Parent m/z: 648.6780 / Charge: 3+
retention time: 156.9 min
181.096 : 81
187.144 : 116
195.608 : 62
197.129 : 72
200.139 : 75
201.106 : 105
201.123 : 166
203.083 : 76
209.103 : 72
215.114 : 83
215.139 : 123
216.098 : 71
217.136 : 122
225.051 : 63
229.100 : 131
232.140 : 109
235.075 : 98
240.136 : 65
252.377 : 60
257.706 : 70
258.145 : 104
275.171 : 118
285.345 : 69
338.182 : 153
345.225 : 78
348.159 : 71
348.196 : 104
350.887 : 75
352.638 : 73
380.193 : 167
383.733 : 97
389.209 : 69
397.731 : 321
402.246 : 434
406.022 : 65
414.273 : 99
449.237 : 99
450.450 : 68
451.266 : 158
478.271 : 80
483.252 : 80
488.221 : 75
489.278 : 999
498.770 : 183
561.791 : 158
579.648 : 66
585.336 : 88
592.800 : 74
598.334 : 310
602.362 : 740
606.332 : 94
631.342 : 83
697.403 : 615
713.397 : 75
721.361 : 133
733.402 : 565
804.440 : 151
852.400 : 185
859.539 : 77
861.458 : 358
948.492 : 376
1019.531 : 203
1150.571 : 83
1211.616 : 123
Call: VTHLFVPMASGAMISGIGR (0.99)
Modified residues: none; Formula: C86H142N24O23S2; Calculated mass: 1943.0121 Da; Error: +0.0 ppm; Bonds covered: 16 of 18; Precursor neutral mass: 1943.012 Da
Ion assignments: VP internal 197.129; PM-CO internal 201.106; b2 201.123; MA internal 203.083; y2-NH3 215.114; ASG internal 216.098; PM internal 229.100; y2 232.140; ISG-H2O internal 240.136; ISG internal 258.145; b3 338.182; y3 345.225; b7²⁺ 397.731; y4 402.246; b4 451.266; y5 489.278; b9²⁺ 498.770; b11-H2O²⁺ 561.791; y6-NH3 585.336; b5 598.334; y6 602.362; b6 697.403; y7 733.402; y8 804.440; y9 861.458; y10 948.492; y11 1019.531; y12 1150.571; b12 1211.616

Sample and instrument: The analysed material came from Chlorobaculum tepidum TLS. Conditions of this sample: material: whole cell lysate; time: 20 hours post incubation. Proteins were subjected to digestion with trypsin. Fragmented by HCD.